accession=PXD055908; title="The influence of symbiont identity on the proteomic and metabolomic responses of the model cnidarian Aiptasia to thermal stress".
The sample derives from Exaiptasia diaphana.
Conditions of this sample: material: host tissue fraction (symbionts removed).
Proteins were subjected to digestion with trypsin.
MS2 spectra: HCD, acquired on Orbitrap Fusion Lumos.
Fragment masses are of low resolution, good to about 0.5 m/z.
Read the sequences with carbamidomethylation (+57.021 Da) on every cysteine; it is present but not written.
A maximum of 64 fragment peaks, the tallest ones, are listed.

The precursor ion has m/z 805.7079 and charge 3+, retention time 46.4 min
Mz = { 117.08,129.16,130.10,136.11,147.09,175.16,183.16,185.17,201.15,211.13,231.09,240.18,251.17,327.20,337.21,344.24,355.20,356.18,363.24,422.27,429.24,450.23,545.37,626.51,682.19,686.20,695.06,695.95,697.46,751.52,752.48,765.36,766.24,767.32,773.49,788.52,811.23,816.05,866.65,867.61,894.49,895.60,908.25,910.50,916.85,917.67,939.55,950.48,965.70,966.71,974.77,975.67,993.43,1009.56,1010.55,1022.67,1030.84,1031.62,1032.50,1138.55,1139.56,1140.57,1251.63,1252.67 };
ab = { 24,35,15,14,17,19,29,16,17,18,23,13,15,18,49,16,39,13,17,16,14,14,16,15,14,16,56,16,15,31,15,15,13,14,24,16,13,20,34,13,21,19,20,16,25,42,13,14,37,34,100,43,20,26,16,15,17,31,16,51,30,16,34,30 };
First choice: [Gln->pyro-Glu]-QVGSLDTTELHLEDENCKSTR
Match confidence: confident
Chemical formula: C98H159N29O40S
Monoisotopic mass: 2414.1020 Da
Mass error: -0.0 ppm
Matched intensity: 50%
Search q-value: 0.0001
Protein: ZP domain-containing protein (A0A913XQT1)
Species: Exaiptasia diaphana
Stretches of unproven order: Q1-V2, G3-S4, E13-D14, N16-K18, S19-T20
Peak identities: 175.16: y_1; 363.24: y_3; 765.36: y_6; 894.49: y_7; 1138.55: y_9; 1251.63: y_10; 626.51: y_10^2+; 695.06: y_11^2+; 751.52: y_12^2+; 816.05: y_13^2+; 866.65: y_14^2+; 916.85: y_15^2+; 974.77: y_16^2+; 211.13: b_2; 355.20: b_4; 251.17: b_3-NH3; 337.21: b_4-H2O; 450.23: b_5-H2O; 767.32: b_8-H2O; 183.16: a_2; 240.18: a_3; 327.20: a_4; 1009.56: y_8 or b_10-H2O; 356.18: b_4 13C; 1139.56: y_9 13C; 1252.67: y_10 13C